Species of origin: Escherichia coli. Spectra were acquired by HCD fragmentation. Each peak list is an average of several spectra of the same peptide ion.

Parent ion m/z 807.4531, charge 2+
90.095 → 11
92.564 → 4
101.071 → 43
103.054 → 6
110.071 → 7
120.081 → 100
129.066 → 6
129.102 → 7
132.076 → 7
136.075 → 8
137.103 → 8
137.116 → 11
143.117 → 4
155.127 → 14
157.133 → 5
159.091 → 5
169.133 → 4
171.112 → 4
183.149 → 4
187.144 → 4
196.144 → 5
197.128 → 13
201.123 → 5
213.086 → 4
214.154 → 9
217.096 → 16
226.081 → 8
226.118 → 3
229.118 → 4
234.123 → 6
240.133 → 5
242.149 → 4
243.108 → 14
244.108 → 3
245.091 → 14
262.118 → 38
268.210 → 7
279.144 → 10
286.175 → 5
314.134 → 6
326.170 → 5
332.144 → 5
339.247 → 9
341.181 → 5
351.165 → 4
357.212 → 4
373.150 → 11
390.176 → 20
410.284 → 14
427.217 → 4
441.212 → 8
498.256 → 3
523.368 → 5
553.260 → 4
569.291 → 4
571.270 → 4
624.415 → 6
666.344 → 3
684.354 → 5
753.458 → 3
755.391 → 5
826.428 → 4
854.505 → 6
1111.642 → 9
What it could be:
- FNQIGSLTETLAAIK(+8.01) (very strong, 99%)
Modified residues: a heavy SILAC label on K15 | Chemical formula: C66[13C]6H120N16[15N]2O23 | Calculated mass: 1612.8916 Da | Explained intensity: 64% | From protein: Enolase (eno, P0A6P9) | Residues: 343-357 | Residues the ladder does not order: F1-N2, G5-L7
Explained peaks: 155.127 is y1, 268.210 is y2, 339.247 is y3, 410.284 is y4, 523.368 is y5, 624.415 is y6, 753.458 is y7, 854.505 is y8, 1111.642 is y11, 262.118 is b2, 390.176 is b3, 137.116 is y1-H2O, 244.108 is b2-H2O, 245.091 is b2-NH3, 373.150 is b3-NH3, 234.123 is a2, 143.117 is internal IG-CO, 171.112 is internal IG, 201.123 is internal SL, 214.154 is internal QI-CO, 242.149 is internal QI, 243.108 is internal NQ, 286.175 is internal TLA, 314.134 is internal TET-H2O, 332.144 is internal TET, 357.212 is internal TLAA, 101.071 is imm(Q), 120.081 is imm(F)